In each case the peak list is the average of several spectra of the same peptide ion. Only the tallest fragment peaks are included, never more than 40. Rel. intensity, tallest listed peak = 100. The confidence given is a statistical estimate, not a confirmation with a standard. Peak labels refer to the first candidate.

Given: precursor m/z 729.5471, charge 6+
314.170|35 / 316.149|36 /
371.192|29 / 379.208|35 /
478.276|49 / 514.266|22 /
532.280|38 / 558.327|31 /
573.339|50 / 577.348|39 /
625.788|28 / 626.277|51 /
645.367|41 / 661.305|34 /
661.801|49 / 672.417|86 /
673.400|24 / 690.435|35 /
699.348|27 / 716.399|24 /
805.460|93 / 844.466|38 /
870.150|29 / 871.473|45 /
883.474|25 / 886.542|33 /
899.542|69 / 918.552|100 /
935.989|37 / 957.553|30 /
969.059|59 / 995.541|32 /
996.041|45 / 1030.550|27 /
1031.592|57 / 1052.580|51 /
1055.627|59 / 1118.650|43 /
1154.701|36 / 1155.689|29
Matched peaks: 558.33 (y5) | 625.79 (b11^2) | 661.31 (b12^2) | 661.80 (b12^2 13C) | 969.06 (y17^2) | 1118.65 (y20^2) | 1155.69 (y10)
Top candidate: HHQTYVNNANAALESLPEFAN(+0.98)LPVEELITKLDQLPADKK
Conf.: 0.30
Alternative assignments: HHQTYVNN(+0.98)ANAALESLPEFANLPVEELITKLDQLPADKK, 0.10; HHQTYVN(+0.98)NANAALESLPEFANLPVEELITKLDQLPADKK, 0.10; HHQTYVNNAN(+0.98)AALESLPEFANLPVEELITKLDQLPADKK, 0.10
The peaks do not settle the modification site.

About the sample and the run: Species sampled: Escherichia coli. Precursors were fragmented using HCD.